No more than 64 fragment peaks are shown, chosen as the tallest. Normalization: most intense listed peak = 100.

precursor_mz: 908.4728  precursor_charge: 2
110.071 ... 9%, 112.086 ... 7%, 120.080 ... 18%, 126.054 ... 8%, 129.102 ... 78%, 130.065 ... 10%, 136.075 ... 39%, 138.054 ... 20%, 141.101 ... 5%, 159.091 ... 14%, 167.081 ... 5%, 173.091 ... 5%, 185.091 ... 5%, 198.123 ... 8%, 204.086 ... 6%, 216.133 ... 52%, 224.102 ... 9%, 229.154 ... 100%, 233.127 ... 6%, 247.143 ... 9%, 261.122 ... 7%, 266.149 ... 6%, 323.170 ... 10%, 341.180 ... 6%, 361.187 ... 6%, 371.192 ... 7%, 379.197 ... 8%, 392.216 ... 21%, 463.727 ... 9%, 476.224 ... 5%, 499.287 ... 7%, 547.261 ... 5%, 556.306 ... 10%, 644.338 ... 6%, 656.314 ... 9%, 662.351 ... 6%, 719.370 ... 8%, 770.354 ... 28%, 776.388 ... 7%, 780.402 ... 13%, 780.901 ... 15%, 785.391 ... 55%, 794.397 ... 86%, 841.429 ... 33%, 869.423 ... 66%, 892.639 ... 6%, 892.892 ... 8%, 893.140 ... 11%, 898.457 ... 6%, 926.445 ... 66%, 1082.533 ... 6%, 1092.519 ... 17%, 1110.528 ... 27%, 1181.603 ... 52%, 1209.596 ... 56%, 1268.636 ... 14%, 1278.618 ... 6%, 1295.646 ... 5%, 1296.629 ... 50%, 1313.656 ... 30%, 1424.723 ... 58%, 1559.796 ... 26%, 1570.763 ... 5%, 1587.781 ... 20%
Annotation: 229.154 (y2), 392.216 (y3), 662.351 (y12^2), 656.314 (b5), 770.354 (b6), 869.423 (b7), 926.445 (b8), 463.727 (b8^2), 1110.528 (b10), 1209.596 (b11), 1296.629 (b12), 1424.723 (b13), 1587.781 (b14), 794.397 (b14^2), 476.224 (b4-NH3), 1092.519 (b10-H2O), 1278.618 (b12-H2O), 1570.763 (b14-NH3), 785.391 (b14-H2O^2), 841.429 (a7), 1082.533 (a10), 1181.603 (a11), 1268.636 (a12), 1559.796 (a14), 167.081 (internal PS-H2O), 185.091 (internal PS), 198.123 (internal SK-H2O), 216.133 (internal SK), 233.127 (internal YP-CO), 261.122 (internal YP), 341.180 (internal VGPS), 361.187 (internal SKY-H2O), 371.192 (internal PSVS), 379.197 (internal SKY), 499.287 (internal PSVSK), 112.086 (imm(R-NH3)), 136.075 (imm(Y))
Suggested sequence: [-17.0265]-QPRQYNVGPSVSKYPL, probability 99%
PTMs: cyclisation to pyroglutamate on the N-terminus
Formula: C83H126N22O24
Precursor error: -0.3 ppm
Explained intensity: 74%
Bonds covered: 10 of 15
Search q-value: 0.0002
From protein: Fibronectin (FN1, P02751)
Residues: 1038-1053
Protein's organism: Homo sapiens

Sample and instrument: The sample was sourced from Homo sapiens. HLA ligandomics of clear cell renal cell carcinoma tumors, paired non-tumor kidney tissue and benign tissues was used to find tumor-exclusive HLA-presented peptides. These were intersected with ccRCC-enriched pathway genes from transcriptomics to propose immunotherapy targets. Protease treatment was omitted before the peptides were measured. Fragment spectra were generated by HCD and measured on LTQ Orbitrap.